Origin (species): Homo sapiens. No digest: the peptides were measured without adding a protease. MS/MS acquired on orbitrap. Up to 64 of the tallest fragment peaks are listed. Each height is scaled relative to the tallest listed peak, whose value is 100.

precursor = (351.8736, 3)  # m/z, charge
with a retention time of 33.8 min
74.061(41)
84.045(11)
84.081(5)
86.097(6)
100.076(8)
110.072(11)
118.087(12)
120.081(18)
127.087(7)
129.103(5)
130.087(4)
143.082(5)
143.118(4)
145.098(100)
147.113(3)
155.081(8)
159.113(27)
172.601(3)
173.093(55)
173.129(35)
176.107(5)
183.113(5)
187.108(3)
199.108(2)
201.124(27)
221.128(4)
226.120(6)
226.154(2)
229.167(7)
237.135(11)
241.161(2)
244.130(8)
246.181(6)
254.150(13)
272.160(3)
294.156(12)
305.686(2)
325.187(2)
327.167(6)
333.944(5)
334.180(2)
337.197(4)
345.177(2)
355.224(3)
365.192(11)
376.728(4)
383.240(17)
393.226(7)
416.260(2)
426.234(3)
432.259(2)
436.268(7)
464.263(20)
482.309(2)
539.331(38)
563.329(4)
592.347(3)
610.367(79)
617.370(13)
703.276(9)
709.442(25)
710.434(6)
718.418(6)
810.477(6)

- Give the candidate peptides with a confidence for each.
  TAATVAGVHVK
Confidence: 0.99

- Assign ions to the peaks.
  147.113 -> y1 +K, 74.061 -> y1(2+), 246.181 -> y2 +V, 383.240 -> y3 +H, 482.309 -> y4 +V, 539.331 -> y5 +G, 610.367 -> y6 +A, 305.686 -> y6(2+), 709.442 -> y7 +V, 355.224 -> y7(2+), 810.477 -> y8 +T, 173.093 -> b2 +TA, 244.130 -> b3 +A, 345.177 -> b4 +T, 129.103 -> y1-H2O, 130.087 -> y1-NH3, 432.259 -> y9-H2O(2+), 155.081 -> b2-H2O, 226.120 -> b3-H2O, 327.167 -> b4-H2O, 426.234 -> b5-H2O, 145.098 -> a2, 143.082 -> internal-AA, 173.129 -> internal-TV-CO, 183.113 -> internal-TV-H2O, 201.124 -> internal-TV, 237.135 -> internal-VH, 254.150 -> internal-ATV-H2O, 272.160 -> internal-ATV, 294.156 -> internal-GVH, 365.192 -> internal-AGVH, 393.226 -> internal-GVHV, 84.081 -> imm(K-NH3), 110.072 -> imm(H)

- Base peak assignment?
  You are looking at a2 at m/z 145.098, which corresponds to the first 2 residues (TA), charge 1+, minus CO.

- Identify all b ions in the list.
  b2, b3 and b4.

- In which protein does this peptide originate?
  Protein PET117 homolog, mitochondrial (PET117, Q6UWS5), residues 16 to 26.